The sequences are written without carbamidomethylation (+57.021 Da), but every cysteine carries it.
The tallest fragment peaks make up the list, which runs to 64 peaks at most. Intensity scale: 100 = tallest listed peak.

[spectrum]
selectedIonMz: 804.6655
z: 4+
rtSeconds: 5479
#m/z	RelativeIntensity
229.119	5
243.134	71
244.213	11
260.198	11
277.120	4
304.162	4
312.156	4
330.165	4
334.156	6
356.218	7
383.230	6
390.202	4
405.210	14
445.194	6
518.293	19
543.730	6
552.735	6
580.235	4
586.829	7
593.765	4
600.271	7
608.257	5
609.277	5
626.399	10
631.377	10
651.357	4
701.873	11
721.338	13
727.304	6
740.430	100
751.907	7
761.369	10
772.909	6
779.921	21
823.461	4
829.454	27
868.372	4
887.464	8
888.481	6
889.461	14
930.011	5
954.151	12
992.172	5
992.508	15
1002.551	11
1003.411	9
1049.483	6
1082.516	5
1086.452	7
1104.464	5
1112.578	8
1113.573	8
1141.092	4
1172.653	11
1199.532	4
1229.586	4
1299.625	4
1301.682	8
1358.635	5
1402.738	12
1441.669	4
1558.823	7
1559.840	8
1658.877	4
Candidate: LELPESHEFFETVVGVTEGLIKEENEIK [confident, 99%]
Modified residues: none
Theoretical neutral mass: 3214.6285 Da
Mass error: +1.4 ppm
Backbone bonds with an ion: 15 of 27
Measured neutral mass: 3214.633 Da
Residues whose order the peaks leave open: L1-E2, P4-E8, T12-V13, G15-V16, G19-L20, E23-E26, I27-K28
Fragment assignments: b_2 at 243.134, y_2 at 260.198, internal EF at 277.120, internal ETV-H2O at 312.156, internal ETV at 330.165, b_3 at 356.218, internal PESHE at 580.235, y_10++ at 586.829, y_11++ at 651.357, y_12++ at 701.873, b_12-H2O++ at 721.338, internal PESHEF at 727.304, y_6 at 761.369, y_14++ at 779.921, y_15++ at 829.454, y_7 at 889.461, y_25+++ at 954.151, y_8 at 1002.551, b_9 at 1082.516, y_20++ at 1141.092, y_10 at 1172.653, b_10 at 1229.586, y_11 at 1301.682, b_11 at 1358.635, y_12 at 1402.738, b_12-H2O at 1441.669, y_14 at 1558.823, y_14 iso1 at 1559.840

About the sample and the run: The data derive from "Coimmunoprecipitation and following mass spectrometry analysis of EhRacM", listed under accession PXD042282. The origin of the sample is Entamoeba histolytica HM-1:IMSS. Sample conditions: strain: HM-1:IMSS; material: trophozoites; genotype: empty vector (pEhEx-HA mock); treatment: DSP crosslinking; medium: BIS medium; extract: anti-HA co-immunoprecipitation eluate. Proteins were cut into peptides with trypsin. Instrument | Orbitrap Fusion Lumos.